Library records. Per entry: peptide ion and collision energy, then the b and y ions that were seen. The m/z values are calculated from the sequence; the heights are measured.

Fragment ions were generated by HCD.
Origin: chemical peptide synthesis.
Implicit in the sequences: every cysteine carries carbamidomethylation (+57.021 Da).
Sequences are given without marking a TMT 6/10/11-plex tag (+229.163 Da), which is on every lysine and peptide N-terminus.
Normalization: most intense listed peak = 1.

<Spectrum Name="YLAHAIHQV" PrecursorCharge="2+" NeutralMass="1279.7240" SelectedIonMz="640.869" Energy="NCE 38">
<mz_values>246.145 357.710 383.204 393.234 449.771 496.288 506.318 518.300 567.325 577.355 582.330 704.384 714.414 785.451 898.535 1035.594</mz_values>
<intensity_values>0.11 0.78 0.41 1.00 0.17 0.05 0.25 0.18 0.03 0.69 0.11 0.02 0.61 0.94 0.57 0.02</intensity_values>
<ann>"y(2)" "b(4)++" "y(3)" "b(1)" "b(6)++" "y(4)" "b(2)" "b(7)++" "y(5)" "b(3)" "b(8)++" "y(6)" "b(4)" "b(5)" "b(6)" "b(7)"</ann>
</Spectrum>

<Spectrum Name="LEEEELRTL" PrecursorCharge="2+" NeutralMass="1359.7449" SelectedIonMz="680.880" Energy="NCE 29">
<mz_values>233.150 343.254 389.251 472.297 502.335 564.809 601.339 615.332 631.377 730.382 760.420 859.425 889.463 972.509 1018.505</mz_values>
<intensity_values>0.11 0.21 0.08 0.20 1.00 0.87 0.36 0.25 0.23 0.28 0.18 0.99 0.18 0.16 0.20</intensity_values>
<ann>"y(2)" "b(1)" "y(3)" "b(2)" "y(4)" "b(7)++" "b(3)" "b(8)++" "y(5)" "b(4)" "y(6)" "b(5)" "y(7)" "b(6)" "y(8)"</ann>
</Spectrum>

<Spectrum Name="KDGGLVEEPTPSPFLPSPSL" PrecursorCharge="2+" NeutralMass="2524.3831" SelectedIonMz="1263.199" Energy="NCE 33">
<mz_values>219.134 316.187 403.219 500.271 587.428 613.356 702.455 742.922 759.477 816.498 834.964 857.477 883.490 929.582 957.025 1013.567 1028.651 1041.562 1157.693 1286.736 1383.788 1484.836 1668.921</mz_values>
<intensity_values>0.07 1.00 0.12 0.47 0.06 0.10 0.18 0.15 0.01 0.02 0.13 0.05 0.01 0.06 0.10 0.05 0.08 0.03 0.10 0.20 0.01 0.07 0.02</intensity_values>
<ann>"y(2)" "y(3)" "y(4)" "y(5)" "b(1)" "y(6)" "b(2)" "b(10)++" "b(3)" "b(4)" "b(12)++" "y(8)" "b(13)++" "b(5)" "b(14)++" "b(15)++" "b(6)" "y(10)" "b(7)" "b(8)" "b(9)" "b(10)" "b(12)"</ann>
</Spectrum>

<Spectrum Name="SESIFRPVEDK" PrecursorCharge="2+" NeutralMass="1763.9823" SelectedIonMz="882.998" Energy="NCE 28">
<mz_values>317.202 376.276 446.245 491.303 533.277 560.322 620.345 637.851 646.361 660.380 695.364 793.429 816.466 949.530 972.568 1274.694 1319.752 1389.721</mz_values>
<intensity_values>0.03 1.00 0.07 0.15 0.02 0.02 0.03 0.05 0.05 0.36 0.62 0.03 0.17 0.15 0.02 0.07 0.04 0.45</intensity_values>
<ann>"b(1)" "y(1)" "b(2)" "y(2)" "b(3)" "y(7)++" "y(3)" "b(9)++" "b(4)" "y(9)++" "b(10)++" "b(5)" "y(5)" "b(6)" "y(6)" "b(9)" "y(9)" "b(10)"</ann>
</Spectrum>

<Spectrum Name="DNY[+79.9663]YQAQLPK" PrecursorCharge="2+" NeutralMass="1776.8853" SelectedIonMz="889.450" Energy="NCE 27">
<mz_values>345.197 376.276 459.240 473.328 586.413 702.270 714.471 785.508 865.333 913.567 993.392 1064.429 1076.630 1192.487 1305.571 1433.703</mz_values>
<intensity_values>0.14 0.08 0.04 1.00 0.18 0.05 0.07 0.08 0.06 0.04 0.09 0.07 0.02 0.12 0.25 0.02</intensity_values>
<ann>"b(1)" "y(1)" "b(2)" "y(2)" "y(3)" "b(3)" "y(4)" "y(5)" "b(4)" "y(6)" "b(5)" "b(6)" "y(7)" "b(7)" "b(8)" "y(9)"</ann>
</Spectrum>